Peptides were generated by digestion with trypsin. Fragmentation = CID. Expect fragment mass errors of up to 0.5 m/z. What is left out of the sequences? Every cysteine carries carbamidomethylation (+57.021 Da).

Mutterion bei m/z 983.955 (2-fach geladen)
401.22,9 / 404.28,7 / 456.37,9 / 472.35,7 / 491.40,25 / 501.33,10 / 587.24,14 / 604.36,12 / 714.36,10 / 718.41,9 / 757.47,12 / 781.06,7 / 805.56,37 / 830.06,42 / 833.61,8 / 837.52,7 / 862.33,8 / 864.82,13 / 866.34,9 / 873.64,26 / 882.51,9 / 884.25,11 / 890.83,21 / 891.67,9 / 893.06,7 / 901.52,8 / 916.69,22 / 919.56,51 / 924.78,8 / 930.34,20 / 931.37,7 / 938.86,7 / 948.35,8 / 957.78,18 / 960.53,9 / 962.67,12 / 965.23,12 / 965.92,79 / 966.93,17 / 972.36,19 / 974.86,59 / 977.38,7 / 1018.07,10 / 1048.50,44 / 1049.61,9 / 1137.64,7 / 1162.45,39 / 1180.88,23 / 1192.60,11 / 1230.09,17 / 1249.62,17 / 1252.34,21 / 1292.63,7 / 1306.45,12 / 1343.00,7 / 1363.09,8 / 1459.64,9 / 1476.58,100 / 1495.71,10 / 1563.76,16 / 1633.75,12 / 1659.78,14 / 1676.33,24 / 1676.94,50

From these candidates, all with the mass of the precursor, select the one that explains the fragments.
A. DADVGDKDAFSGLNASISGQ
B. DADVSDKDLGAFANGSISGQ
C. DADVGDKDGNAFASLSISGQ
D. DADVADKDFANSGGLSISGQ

(D)
Matched b and y ions: 9 for A, 9 for B, 12 for C and 25 for D.

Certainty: high
Peak identities:
- y4, 404.28
- y5, 491.40
- y6, 604.36
- y8, 718.41
- y9, 805.56
- y10, 919.56
- y12, 1137.64
- y15, 1495.71
- y17^2+, 833.61
- b4, 401.22
- b5, 472.35
- b6, 587.24
- b9, 977.38
- b10, 1048.50
- b11, 1162.45
- b12, 1249.62
- b13, 1306.45
- b15, 1476.58
- b16, 1563.76
- b17, 1676.94
- y10-H2O, 901.52
- b9-NH3, 960.53
- b15-NH3, 1459.64
- b17-NH3, 1659.78
- b8 or b17-H2O^2+, 830.06
- parent-H2O^2+, 974.86
- b10 iso1, 1049.61